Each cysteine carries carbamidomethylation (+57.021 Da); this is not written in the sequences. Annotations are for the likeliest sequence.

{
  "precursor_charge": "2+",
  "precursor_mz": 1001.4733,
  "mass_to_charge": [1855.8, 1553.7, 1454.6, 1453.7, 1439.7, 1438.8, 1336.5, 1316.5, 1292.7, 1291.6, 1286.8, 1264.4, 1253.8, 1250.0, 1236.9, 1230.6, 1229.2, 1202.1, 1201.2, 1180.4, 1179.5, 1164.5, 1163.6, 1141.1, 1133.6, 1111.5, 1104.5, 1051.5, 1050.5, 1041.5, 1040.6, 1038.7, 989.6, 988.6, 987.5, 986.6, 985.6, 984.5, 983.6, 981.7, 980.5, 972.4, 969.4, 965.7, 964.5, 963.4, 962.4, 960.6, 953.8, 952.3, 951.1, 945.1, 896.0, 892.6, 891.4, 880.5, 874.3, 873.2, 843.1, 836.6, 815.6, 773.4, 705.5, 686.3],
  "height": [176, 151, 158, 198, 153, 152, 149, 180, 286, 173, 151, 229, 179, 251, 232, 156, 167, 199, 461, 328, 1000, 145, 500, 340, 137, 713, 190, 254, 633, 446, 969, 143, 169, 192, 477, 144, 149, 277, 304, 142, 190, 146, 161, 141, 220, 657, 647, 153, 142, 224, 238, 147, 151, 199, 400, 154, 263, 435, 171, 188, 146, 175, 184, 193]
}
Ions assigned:
705.5 y6
963.4 y8
1050.5 y9
1163.6 y10
1291.6 y11
1438.8 y12
1553.7 y13
1855.8 b16
964.5 y8 M+1
1051.5 y9 M+1
1164.5 y10 M+1
1439.7 y12 M+1
Assignment: MAVFDFQLSEEDMQAIK
Confidence in the match: 90%
Formula: C88H136N20O29S2; Calculated mass: 2000.9224 Da; Protein: NADP-dependent oxidoreductase domain-containing protein (KP509_06G069100, A0A8T2UPT4); Taxon: Ceratopteris richardii; Termini: one end was not made by the enzyme; Residues whose order the peaks leave open: M1-F4, D12-I16

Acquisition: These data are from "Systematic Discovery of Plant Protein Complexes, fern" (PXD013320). Source species: Ceratopteris richardii. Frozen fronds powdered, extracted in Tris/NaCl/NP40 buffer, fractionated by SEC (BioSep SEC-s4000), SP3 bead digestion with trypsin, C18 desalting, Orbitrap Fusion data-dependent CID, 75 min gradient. Recorded for this sample: run type: fraction series; material: frond extract; extract: native extract, size exclusion chromatography. The enzyme used for digestion was trypsin. The instrument used was Orbitrap Fusion. MS2 resolution: low (0.5 m/z tolerance).